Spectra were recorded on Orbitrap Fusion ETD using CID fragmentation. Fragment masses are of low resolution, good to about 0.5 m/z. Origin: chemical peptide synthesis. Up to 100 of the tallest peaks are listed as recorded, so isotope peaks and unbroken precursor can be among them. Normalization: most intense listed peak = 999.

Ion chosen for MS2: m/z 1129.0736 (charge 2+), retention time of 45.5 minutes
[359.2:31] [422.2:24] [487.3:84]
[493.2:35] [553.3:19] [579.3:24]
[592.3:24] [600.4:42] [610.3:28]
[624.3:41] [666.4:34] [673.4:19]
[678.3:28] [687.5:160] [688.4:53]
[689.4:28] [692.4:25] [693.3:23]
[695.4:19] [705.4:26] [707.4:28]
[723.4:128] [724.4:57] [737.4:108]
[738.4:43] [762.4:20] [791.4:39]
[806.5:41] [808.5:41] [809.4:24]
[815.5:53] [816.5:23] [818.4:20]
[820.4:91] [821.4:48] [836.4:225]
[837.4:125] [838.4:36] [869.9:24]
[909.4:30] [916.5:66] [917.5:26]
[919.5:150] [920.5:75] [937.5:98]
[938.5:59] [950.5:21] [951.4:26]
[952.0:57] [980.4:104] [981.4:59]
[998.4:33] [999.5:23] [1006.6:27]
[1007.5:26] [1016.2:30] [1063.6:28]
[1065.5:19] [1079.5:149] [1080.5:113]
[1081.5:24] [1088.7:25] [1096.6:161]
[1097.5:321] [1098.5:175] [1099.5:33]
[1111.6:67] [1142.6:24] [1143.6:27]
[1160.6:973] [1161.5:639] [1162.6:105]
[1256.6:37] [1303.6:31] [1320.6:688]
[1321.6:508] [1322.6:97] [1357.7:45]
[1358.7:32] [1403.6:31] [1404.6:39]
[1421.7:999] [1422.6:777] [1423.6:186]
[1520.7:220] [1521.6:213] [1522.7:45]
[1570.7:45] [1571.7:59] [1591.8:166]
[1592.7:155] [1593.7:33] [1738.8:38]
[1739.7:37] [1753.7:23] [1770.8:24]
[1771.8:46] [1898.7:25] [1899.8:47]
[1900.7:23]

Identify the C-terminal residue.
R, arginine.

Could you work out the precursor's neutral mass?
That works out to 2256.133 Da: (m/z − 1.00728) × 2.

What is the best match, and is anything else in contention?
{"ILEYFAVTC[+57.0215]PM[+15.9949]TQSLQIAR": "high"}

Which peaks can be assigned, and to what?
ion	m/z
y3	359.2
y4	487.3
y5	600.4
b5	666.4
y6	687.5
y6 M+1	688.4
b6	737.4
b6 M+1	738.4
a7	808.5
y7	815.5
y7 M+1	816.5
b7-H2O	818.4
b7	836.4
b7 M+1	837.4
y15^2	869.9
a8	909.4
y8	916.5
y8 M+1	917.5
b8-H2O	919.5
b8	937.5
b8 M+1	938.5
y16^2	951.4
b9-H2O	1079.5
b9-H2O M+1	1080.5
b9	1097.5
b9 M+1	1098.5
y10-H2O	1142.6
y10-NH3	1143.6
y10	1160.6
y10 M+1	1161.5
y11-NH3	1303.6
y11	1320.6
y11 M+1	1321.6
y12-H2O	1403.6
y12-NH3	1404.6
y12	1421.7
y12 M+1	1422.6
y13	1520.7
y13 M+1	1521.6
b13	1570.7
y14	1591.8
y14 M+1	1592.7
y15	1738.8
y15 M+1	1739.7
b15-NH3	1753.7
b15	1770.8
b16	1898.7

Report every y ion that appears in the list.
y3, y4, y5, y6, y7, y8, y10, y11, y12, y13, y14, y15 and y16.

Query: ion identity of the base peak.
For m/z 1421.7, the assignment is y12: the last 12 residues (TCPMTQSLQIAR), charge 1+.

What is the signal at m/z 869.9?
For m/z 869.9, the assignment is y15^2: the last 15 residues (FAVTCPMTQSLQIAR), charge 2+.